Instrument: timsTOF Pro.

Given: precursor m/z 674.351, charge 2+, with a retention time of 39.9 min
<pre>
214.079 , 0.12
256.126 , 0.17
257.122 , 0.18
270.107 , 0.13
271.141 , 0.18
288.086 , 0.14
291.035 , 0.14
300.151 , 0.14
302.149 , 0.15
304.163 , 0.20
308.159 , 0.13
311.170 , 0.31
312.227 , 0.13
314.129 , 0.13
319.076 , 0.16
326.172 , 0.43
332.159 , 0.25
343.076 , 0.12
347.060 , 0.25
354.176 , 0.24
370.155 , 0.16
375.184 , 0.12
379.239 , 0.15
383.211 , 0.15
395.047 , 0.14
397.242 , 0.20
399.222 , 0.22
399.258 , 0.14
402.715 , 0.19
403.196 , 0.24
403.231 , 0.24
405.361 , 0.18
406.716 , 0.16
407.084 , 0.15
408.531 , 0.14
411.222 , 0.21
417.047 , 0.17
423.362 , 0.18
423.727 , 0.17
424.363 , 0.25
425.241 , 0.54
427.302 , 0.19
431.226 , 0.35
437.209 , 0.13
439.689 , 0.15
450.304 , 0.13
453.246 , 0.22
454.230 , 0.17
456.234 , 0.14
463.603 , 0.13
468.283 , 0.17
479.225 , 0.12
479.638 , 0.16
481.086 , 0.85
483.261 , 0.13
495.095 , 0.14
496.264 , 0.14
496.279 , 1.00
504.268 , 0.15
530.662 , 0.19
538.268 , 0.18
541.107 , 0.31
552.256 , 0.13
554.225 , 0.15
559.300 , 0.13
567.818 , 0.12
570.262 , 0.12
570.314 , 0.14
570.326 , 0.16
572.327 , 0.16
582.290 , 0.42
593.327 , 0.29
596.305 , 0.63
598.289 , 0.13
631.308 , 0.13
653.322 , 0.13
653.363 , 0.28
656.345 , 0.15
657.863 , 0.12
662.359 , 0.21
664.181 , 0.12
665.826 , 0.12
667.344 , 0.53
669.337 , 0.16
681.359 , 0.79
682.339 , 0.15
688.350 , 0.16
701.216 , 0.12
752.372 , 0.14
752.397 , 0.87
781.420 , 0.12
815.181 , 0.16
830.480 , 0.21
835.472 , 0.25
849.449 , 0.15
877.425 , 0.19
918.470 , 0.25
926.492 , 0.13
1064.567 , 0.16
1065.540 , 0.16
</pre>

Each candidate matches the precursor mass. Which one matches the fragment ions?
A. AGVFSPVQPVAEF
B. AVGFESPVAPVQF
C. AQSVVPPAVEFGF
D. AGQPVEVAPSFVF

AGQPVEVAPSFVF, candidate D.

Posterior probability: 99%
What each peak is: 496.279 = int PVEVA | 752.397 = b8 | 681.359 = b7 | 596.305 = y5 | 425.241 = int PVEV | 667.344 = y6 | 326.172 = int PVE | 582.290 = b6 | 431.226 = int PSFV | 593.327 = int PVEVAP | 653.363 = a7 | 918.470 = b10-H2O | 332.159 = int PSF | 354.176 = b4 | 403.196 = int APSF | 399.222 = int VEVA | 453.246 = b5 | 257.122 = b3 | 454.230 = int QPVE | 1065.540 = b11-H2O | 849.449 = b9 | 308.159 = int PVE-H2O | 665.826 = prec-NH3^2